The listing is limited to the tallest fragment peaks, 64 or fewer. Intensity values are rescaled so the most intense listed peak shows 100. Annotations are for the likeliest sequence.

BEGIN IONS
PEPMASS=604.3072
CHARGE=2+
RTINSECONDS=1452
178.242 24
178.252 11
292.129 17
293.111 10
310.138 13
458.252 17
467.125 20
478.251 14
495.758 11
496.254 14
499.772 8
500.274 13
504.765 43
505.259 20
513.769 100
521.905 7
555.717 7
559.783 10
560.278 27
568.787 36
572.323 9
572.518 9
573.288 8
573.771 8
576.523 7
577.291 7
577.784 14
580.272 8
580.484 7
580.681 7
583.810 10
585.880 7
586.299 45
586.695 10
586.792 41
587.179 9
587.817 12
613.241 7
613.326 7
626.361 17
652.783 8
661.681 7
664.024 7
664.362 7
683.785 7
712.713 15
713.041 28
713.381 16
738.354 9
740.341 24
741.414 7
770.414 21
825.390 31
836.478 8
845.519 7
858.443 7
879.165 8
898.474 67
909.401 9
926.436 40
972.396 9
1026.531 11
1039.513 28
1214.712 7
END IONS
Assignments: 513.769 -> b_10²⁺, 898.474 -> b_9, 504.765 -> b_10-H2O²⁺, 926.436 -> y_8, 568.787 -> y_10²⁺, 825.390 -> y_7, 1039.513 -> y_9, 560.278 -> y_10-NH3²⁺, 770.414 -> b_8, 505.259 -> b_10-NH3²⁺, 292.129 -> y_2-H2O, 626.361 -> b_6, 310.138 -> y_2, 1026.531 -> b_10, 559.783 -> y_10-H2O²⁺, 293.111 -> y_2-NH3, 909.401 -> y_8-NH3, 738.354 -> y_6
Candidate: APLTSRGSQQY - 99%
Molecular formula: C51H82N16O18 | Cleavages seen: 9 of 10 | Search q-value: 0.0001 | Measured neutral mass: 1206.600 Da | Residues the ladder does not order: G7-S8

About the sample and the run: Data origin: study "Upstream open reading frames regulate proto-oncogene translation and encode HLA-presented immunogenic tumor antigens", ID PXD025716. The sample derives from Homo sapiens. Enzyme field: none; sample not digested. Tandem mass spectra were obtained by CID.